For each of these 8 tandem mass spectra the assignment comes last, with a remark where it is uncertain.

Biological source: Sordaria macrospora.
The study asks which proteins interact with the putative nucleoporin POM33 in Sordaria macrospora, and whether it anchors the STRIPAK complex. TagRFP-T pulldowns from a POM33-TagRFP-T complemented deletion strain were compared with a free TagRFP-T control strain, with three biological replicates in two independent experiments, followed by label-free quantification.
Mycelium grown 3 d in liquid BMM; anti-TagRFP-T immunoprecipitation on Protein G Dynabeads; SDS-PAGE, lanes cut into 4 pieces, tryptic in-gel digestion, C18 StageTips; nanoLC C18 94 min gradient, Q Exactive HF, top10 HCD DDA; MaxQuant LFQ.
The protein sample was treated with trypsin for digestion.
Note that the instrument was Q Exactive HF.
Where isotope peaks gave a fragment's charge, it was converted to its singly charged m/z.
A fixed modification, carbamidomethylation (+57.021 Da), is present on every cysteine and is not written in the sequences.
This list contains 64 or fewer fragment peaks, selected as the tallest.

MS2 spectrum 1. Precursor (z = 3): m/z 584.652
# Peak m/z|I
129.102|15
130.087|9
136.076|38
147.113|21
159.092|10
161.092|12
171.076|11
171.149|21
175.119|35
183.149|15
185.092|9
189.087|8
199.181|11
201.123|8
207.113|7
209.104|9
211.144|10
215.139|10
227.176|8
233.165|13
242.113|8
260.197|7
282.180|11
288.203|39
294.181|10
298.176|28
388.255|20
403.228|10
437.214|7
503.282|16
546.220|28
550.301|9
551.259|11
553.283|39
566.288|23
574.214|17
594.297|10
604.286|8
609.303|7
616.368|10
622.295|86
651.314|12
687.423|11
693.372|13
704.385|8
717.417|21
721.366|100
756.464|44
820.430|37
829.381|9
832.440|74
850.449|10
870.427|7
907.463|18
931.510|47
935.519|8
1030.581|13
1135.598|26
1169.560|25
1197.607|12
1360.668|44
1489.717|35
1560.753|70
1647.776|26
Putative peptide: HAVEGGAVVVDTLDGALK selected as M+1 [confident]
Monoisotopic mass: 1749.9261 Da
Ions assigned: y1 at 147.113, y2 at 260.197, y4 at 388.255, y5 at 503.282, y6 at 616.368, y7 at 717.417, y8 at 832.440, y9 at 931.510, y10 at 1030.581, b2 at 209.104, b4 at 437.214, b6 at 551.259, b7 at 622.295, b8 at 721.366, b9 at 820.430, y1-H2O at 129.102, y1-NH3 at 130.087, b7-H2O at 604.286, a7 at 594.297, a8 at 693.372

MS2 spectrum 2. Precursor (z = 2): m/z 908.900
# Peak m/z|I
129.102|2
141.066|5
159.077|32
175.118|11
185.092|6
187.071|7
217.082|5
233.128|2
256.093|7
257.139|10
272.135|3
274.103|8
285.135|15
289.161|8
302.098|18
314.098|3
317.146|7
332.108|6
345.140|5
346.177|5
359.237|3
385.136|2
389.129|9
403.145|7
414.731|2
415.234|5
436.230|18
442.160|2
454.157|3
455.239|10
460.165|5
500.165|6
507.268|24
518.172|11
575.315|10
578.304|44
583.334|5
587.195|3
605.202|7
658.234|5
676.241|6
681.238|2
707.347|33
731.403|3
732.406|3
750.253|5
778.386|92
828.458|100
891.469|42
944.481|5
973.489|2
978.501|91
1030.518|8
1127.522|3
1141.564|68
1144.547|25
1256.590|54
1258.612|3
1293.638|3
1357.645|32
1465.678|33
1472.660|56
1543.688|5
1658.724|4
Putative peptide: ESEQSN(+0.98)YSM(+15.99)HPVVHR [doubtful]
Ions assigned: y1 at 175.118, y7 at 891.469, y8 at 978.501, y9 at 1141.564, y10 at 1256.590, b2 at 217.082, b6 at 676.241, b6-H2O at 658.234, SEQ internal at 345.140

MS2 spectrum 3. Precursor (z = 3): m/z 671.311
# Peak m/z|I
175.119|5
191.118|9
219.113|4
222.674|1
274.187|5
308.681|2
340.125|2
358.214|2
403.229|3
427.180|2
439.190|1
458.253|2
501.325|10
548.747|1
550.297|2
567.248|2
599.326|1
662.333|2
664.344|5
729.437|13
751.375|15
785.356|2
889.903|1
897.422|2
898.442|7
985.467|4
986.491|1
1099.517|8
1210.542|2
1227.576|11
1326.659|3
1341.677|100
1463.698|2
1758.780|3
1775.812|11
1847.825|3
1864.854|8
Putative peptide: FAQS(+27.99)SHVQNSFSNFEVR [tentative]; else FAQSS(+27.99)HVQNSFSNFEVR [tentative]
Ions assigned (top candidate): y1 at 175.119, y2 at 274.187, y3 at 403.229, y4 at 550.297, y5 at 664.344, y6 at 751.375, y7 at 898.442, y8 at 985.467, y9 at 1099.517, y10 at 1227.576, y11 at 1326.659, y12 at 1463.698, y15 2+ at 897.422, y16 at 1864.854, b2 at 219.113, b7 at 785.356, y10-NH3 at 1210.542, y15-H2O at 1775.812, y16-NH3 at 1847.825, b10-H2O 2+ at 548.747, a2 at 191.118, S(+27.99)SH internal at 340.125

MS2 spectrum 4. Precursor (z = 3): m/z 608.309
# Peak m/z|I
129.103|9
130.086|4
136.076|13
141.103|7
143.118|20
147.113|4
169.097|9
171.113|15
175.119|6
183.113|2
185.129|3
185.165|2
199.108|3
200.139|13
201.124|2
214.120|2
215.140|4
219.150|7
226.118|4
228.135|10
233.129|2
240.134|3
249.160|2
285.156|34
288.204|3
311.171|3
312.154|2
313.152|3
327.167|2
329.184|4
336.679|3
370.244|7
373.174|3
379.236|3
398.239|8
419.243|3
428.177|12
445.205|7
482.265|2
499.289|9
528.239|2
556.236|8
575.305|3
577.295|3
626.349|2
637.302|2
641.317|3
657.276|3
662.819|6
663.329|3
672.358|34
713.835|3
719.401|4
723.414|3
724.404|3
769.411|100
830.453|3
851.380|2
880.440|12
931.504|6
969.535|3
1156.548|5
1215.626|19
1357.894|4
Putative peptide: AVNITPAGSDQPPALS(+27.99)EK [fairly confident]
Monoisotopic mass: 1821.9109 Da
Ions assigned: y1 at 147.113, y5 at 575.305, y6 at 672.358, y6 2+ at 336.679, y7 at 769.411, y11 at 1156.548, y13 2+ at 662.819, b2 at 171.113, b3 at 285.156, b4 at 398.239, b5 at 499.289, b8 at 724.404, y1-H2O at 129.103, y1-NH3 at 130.086, y3-H2O at 373.174, y8-NH3 at 880.440, b5-NH3 at 482.265, a2 at 143.118, a4 at 370.244, PA-CO internal at 141.103, PA internal at 169.097, AL internal at 185.129, TP internal at 199.108, NI-CO internal at 200.139, VN internal at 214.120, IT internal at 215.140, QP internal at 226.118, NI internal at 228.135, NIT-H2O internal at 311.171, PAGS internal at 313.152, TPAG internal at 327.167, NIT internal at 329.184, PPAL internal at 379.236, SDQP internal at 428.177, PAGSDQ internal at 556.236

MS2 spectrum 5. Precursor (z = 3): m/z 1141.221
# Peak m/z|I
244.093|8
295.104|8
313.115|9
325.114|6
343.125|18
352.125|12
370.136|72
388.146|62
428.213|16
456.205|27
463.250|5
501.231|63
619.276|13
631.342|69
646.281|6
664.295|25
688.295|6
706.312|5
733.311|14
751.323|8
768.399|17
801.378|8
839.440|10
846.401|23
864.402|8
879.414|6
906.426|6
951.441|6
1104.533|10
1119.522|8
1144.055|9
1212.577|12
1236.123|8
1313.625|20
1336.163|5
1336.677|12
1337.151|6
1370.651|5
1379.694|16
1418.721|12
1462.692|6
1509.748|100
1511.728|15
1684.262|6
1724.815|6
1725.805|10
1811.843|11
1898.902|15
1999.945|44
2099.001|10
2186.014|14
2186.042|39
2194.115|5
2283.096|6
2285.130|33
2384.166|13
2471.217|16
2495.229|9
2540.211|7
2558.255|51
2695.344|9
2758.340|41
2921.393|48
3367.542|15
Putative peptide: (+27.99)-QSSGLYSLSSVVSVTSSSQPVTCNVAHPATNTK [fairly confident]
Monoisotopic mass: 3420.6467 Da
Ions assigned: y4 at 463.250, y6 at 631.342, y7 at 768.399, y8 at 839.440, y11 at 1212.577, y12 at 1313.625, y14 at 1509.748, y16 at 1724.815, y17 at 1811.843, y17 2+ at 906.426, y18 at 1898.902, y19 at 1999.945, y20 at 2099.001, y21 at 2186.042, y22 at 2285.130, y23 at 2384.166, y24 at 2471.217, y24 2+ at 1236.123, y25 at 2558.255, y26 2+ at 1336.163, y27 at 2758.340, y27 2+ at 1379.694, y28 at 2921.393, b2 at 244.093, b4 at 388.146, b5 at 501.231, b6 at 664.295, b7 at 751.323, b8 at 864.402, b9 at 951.441, y25-H2O at 2540.211, b3-H2O at 313.115, b4-H2O at 370.136, b6-H2O at 646.281, b7-H2O at 733.311, b8-H2O at 846.401, b11-H2O at 1119.522, y16 iso1 at 1725.805

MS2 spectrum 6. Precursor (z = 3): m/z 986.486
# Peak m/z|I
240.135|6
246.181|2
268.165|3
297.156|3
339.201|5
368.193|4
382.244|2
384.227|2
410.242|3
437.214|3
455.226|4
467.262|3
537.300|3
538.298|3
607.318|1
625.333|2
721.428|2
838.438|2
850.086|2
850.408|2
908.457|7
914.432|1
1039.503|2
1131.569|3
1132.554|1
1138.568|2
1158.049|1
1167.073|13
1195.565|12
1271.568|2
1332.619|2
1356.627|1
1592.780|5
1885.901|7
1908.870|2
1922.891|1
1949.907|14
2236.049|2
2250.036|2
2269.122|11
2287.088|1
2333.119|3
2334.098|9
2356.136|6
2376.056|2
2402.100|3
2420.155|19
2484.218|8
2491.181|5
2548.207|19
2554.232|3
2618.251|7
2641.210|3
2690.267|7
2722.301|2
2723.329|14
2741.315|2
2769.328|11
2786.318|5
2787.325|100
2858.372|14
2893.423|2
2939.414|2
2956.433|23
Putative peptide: VAPAAGASPSAKPQYTQHPM(+15.99)S(+27.99)DAIGSFVK [fairly confident]
Monoisotopic mass: 2956.4389 Da
Ions assigned: y2 at 246.181, y5 at 537.300, y7 at 721.428, y11 at 1195.565, y12 at 1332.619, y17 at 1949.907, y18 2+ at 1039.503, y20 at 2236.049, y21 at 2333.119, y21 2+ at 1167.073, y22 at 2420.155, y23 at 2491.181, y24 at 2548.207, y26 at 2690.267, y27 at 2787.325, y28 at 2858.372, b3 at 268.165, b4 at 339.201, b5 at 410.242, b6 at 467.262, b7 at 538.298, b8 at 625.333, b27 2+ at 1356.627, y11-CH4SO at 1131.569, y17-CH4SO at 1885.901, y21-CH4SO at 2269.122, y21-H2O 2+ at 1158.049, y24-CH4SO at 2484.218, y27-CH4SO at 2723.329, y27-H2O at 2769.328, b8-H2O at 607.318, a5 at 382.244, APA internal at 240.135, PAAG internal at 297.156, PAAGA internal at 368.193, PAAGAS internal at 455.226

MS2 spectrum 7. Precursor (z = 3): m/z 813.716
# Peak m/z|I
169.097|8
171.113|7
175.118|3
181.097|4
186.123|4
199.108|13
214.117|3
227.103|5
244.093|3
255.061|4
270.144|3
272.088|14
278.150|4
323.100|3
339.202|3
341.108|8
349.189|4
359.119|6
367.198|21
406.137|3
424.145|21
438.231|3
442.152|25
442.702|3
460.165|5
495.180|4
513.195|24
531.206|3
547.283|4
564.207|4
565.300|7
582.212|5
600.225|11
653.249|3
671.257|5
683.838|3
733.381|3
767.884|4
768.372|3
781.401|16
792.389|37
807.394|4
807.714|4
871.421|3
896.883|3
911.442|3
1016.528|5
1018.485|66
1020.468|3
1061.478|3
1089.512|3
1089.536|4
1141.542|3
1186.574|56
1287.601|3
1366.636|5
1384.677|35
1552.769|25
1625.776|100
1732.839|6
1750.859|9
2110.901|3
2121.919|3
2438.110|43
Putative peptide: (+27.99)-NESTASAPTPAPTPAPEPENTGFK [fairly confident]
Monoisotopic mass: 2438.1238 Da
Ions assigned: y7 at 792.389, y9 at 1018.485, y10 at 1089.512, y11 at 1186.574, y13 at 1384.677, y15 at 1552.769, y17 at 1750.859, y18 2+ at 911.442, b2 at 272.088, b3 at 359.119, b4 at 460.165, b5 at 531.206, y13-H2O 2+ at 683.838, y15-H2O 2+ at 767.884, y15-NH3 2+ at 768.372, y17-H2O at 1732.839, b2-NH3 at 255.061, b3-H2O at 341.108, b4-H2O at 442.152, b5-H2O at 513.195, b6-H2O at 600.225, b7-H2O at 671.257, a2 at 244.093, parent-H2O 3+ at 807.714, AP internal at 169.097, PT-CO internal at 171.113, PT-H2O internal at 181.097, PT internal at 199.108, PE internal at 227.103, APT internal at 270.144, APTP internal at 367.198, PTPAPT internal at 565.300

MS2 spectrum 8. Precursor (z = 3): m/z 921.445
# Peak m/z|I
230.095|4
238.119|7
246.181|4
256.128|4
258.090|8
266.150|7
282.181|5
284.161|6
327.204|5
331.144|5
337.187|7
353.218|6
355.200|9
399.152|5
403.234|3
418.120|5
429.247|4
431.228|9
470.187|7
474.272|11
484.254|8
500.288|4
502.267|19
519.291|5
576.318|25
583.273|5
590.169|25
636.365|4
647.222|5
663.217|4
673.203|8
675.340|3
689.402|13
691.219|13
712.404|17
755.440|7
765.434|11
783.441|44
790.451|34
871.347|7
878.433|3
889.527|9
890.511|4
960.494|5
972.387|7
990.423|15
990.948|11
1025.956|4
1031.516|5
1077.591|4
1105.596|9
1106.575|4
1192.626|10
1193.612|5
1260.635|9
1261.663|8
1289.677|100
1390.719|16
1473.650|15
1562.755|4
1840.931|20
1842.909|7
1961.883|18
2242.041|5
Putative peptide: APSVFPLAPCCGDTPSS(+27.99)TVTLGCLVK [tentative]; else APSVFPLAPCCGDTPSST(+27.99)VTLGCLVK [doubtful]; else APSVFPLAPCCGDTPS(+27.99)STVTLGCLVK [doubtful]
Ions assigned (top candidate): y2 at 246.181, y4 at 519.291, y5 at 576.318, y6 at 689.402, y7 at 790.451, y8 at 889.527, y10 at 1105.596, y11 at 1192.626, y12 at 1289.677, y13 at 1390.719, y15 at 1562.755, y19 2+ at 1025.956, b3 at 256.128, b4 at 355.200, b5 at 502.267, b7 at 712.404, b8 at 783.441, b14 at 1473.650, y18-H2O at 1961.883, b3-H2O at 238.119, b4-H2O at 337.187, b5-H2O at 484.254, b8-H2O at 765.434, a4 at 327.204, a5 at 474.272, a8 at 755.440, PC-CO internal at 230.095, PC internal at 258.090, PSV-H2O internal at 266.150, PLA internal at 282.181, PSV internal at 284.161, LGC internal at 331.144, PCC internal at 418.120, FPLA internal at 429.247, PSVF internal at 431.228, PCCGD internal at 590.169, PCCGDT internal at 691.219